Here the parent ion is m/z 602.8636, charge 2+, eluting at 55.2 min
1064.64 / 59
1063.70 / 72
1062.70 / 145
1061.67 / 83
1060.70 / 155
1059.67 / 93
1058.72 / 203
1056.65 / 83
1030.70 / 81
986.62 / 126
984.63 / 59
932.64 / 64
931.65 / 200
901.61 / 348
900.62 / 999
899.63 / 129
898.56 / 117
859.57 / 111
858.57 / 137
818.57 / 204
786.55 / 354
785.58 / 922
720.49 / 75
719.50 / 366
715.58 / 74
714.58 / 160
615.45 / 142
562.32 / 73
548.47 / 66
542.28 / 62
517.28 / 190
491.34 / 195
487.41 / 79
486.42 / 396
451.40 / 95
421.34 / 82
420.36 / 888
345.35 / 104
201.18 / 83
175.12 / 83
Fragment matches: 175.12: y1 +R; 486.42: y4 +VLV; 615.45: y5 +E; 714.58: y6 +V; 785.58: y7 +A; 420.36: b1 +(+304.21)-D; 491.34: b2 +A; 719.50: b4 +VE; 818.57: b5 +V; 931.65: b6 +L; 1030.70: b7 +V; 562.32: a3; 421.34: b1 13C; 487.41: y4 13C; 715.58: y6 13C; 720.49: b4 13C; 786.55: y7 13C; 932.64: b6 13C
Rank 1: (+304.21)-DAVEVLVR (very strong, 99%)
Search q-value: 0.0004 | Stretches of unproven order: none

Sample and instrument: The sample under study is from Rattus rattus. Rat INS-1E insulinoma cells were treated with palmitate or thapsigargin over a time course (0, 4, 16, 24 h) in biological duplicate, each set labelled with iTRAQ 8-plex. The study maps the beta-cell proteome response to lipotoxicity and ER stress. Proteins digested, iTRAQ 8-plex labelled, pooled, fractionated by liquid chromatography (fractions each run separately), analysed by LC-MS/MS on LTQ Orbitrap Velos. The sample: material: INS-1E insulinoma cells; strain: INS-1E. The digestion used trypsin. Note that the data were acquired on LTQ Orbitrap Velos with CID fragmentation. Fragment m/z values are accurate only to about 0.5.